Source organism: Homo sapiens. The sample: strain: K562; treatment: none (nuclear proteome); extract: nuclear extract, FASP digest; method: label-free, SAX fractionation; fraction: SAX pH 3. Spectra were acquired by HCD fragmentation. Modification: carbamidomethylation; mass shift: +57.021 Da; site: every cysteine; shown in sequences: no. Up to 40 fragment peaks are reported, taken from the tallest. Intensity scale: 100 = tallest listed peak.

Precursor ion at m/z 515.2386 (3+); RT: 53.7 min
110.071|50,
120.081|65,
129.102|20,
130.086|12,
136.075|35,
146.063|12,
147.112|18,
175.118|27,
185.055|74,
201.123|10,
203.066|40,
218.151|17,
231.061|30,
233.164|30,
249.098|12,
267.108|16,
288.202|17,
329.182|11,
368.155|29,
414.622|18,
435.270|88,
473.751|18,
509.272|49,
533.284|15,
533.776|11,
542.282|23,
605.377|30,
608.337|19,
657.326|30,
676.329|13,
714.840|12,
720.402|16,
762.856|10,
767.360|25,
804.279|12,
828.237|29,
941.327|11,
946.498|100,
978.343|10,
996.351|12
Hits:
- DDTEHPEDGIFIR, 99%
Monoisotopic mass: 1542.6951 Da; Error: -0.7 ppm; Matched intensity: 58%; Species: Homo sapiens; Measured neutral mass: 1542.694 Da; Order not shown by the fragments: T3-E4, P6-E7
Fragment ions:
* 110.071 = immonium H
* 120.081 = immonium F
* 175.118 = y1
* 203.066 = a2
* 231.061 = b2
* 249.098 = internal EH-H2O
* 267.108 = internal EH
* 288.202 = y2
* 368.155 = internal TEH
* 435.270 = y3
* 473.751 = y8^2+
* 542.282 = y9^2+
* 605.377 = y5
* 657.326 = y11^2+
* 714.840 = y12^2+
* 720.402 = y6
* 946.498 = y8
* 978.343 = b9-H2O
* 996.351 = b9